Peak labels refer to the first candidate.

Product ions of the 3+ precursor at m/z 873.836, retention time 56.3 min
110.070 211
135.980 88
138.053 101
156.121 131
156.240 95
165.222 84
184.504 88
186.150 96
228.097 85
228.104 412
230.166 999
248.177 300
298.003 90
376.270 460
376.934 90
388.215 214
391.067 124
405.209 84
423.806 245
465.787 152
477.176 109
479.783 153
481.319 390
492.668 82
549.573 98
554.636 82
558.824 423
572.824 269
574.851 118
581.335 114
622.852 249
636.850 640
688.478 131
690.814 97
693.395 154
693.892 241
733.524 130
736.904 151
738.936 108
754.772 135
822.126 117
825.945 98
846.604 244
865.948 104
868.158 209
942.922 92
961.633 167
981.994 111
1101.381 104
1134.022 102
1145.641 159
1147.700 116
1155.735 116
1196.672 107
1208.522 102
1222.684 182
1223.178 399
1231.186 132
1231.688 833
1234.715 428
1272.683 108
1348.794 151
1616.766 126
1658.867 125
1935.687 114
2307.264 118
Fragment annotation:
376.270 y1 +K(tmt)
733.524 y2 +K(tmt)
846.604 y3 +L
423.806 y3^2+
961.633 y4 +D
481.319 y4^2+
1147.700 y6 +AD
1234.715 y7 +S
479.783 b4^2+
572.824 b5^2+ +W
1272.683 b6 +Q
636.850 b6^2+
693.395 b7^2+ +L
736.904 b8^2+ +S
1658.867 b10 +AD
868.158 precursor-17^3+
230.166 tag ion
693.892 b7^2+ M+1
Shortlist:
* (tmt)-EK(tmt)NQWQLSADDLK(tmt)K(tmt) | 99%
Modified residues: a TMT 6/10/11-plex tag on the N-terminus, a TMT 6/10/11-plex tag on K2, a TMT 6/10/11-plex tag on K13 and a TMT 6/10/11-plex tag on K14 | Chemical formula: C106[13C]16H199N25[15N]4O33 | Explained intensity: 41% | Order taken from the database: E1-Q4, A9-D10

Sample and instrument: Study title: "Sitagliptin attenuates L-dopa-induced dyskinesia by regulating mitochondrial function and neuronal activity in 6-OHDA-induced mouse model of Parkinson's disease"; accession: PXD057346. The sample under study is from Mus musculus. Recorded for this sample: run type: fraction series; material: striatum; mixed conditions: vehicle + L-dopa and sitagliptin + L-dopa; fraction: fraction 09. Peptides were generated by digestion with trypsin. Instrument: Orbitrap Exploris 240, HCD.